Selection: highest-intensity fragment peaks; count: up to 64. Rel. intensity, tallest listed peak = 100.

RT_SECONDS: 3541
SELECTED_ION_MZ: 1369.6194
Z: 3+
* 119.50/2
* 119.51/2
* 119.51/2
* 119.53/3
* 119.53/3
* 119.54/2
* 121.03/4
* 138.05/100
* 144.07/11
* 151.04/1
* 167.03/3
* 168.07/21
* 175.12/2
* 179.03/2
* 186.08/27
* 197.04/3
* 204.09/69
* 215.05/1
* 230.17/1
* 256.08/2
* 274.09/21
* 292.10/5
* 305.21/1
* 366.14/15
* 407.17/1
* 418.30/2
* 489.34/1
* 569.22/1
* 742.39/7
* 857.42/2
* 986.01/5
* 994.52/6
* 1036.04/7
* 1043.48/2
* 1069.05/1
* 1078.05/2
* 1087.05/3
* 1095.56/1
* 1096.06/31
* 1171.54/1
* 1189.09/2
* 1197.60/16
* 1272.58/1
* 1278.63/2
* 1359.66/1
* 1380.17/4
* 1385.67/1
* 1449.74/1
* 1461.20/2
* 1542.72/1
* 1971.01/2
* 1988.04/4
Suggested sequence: [+304.2071]-LANLTQGEDQYYLR carrying about 2118 Da of N-glycan of unsettled composition, taking the precursor as the M+1 isotope peak
Probability: 90%
Peak labels: 138.05 (ox HexNAc fragment) | 144.07 (ox HexNAc fragment) | 168.07 (ox HexNAc-2H2O) | 175.12 (y1) | 186.08 (ox HexNAc-H2O) | 204.09 (ox HexNAc) | 305.21 (intact tag) | 366.14 (ox HexHexNAc) | 418.30 (b1) | 489.34 (b2) | 742.39 (y5) | 857.42 (y6) | 994.52 (Y0²⁺) | 1043.48 (y8) | 1096.06 (Y1²⁺) | 1171.54 (y9) | 1197.60 (Y2²⁺) | 1272.58 (y10) | 1278.63 (Y3²⁺) | 1359.66 (Y4²⁺) | 1385.67 (y11) | 1988.04 (Y0)

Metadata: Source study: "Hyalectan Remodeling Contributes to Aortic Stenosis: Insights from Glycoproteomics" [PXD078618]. Sampled organism(s): Homo sapiens. Sample details: material: aortic valve leaflet; extract: guanidine HCl extract, glycopeptide enriched (HILIC-Z); multiplexed groups: control valve, noncalcified and calcified regions of diseased valve, pooled reference. Protease: trypsin. The instrument in this experiment was Orbitrap Ascend; ions were fragmented by HCD.